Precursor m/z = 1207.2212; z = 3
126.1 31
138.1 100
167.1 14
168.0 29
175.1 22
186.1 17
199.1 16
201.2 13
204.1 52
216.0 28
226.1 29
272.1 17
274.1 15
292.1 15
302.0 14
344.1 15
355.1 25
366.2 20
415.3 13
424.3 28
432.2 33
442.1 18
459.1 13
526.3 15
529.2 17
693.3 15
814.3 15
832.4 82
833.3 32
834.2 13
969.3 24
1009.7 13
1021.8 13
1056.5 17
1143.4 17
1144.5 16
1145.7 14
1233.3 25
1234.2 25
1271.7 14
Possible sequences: unassigned
Precursor neutral mass: 3618.642 Da

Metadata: Origin (species): Mus musculus. The mass spectrometer used for acquisition was Orbitrap Fusion Lumos. Expect fragment mass errors of up to 0.5 m/z.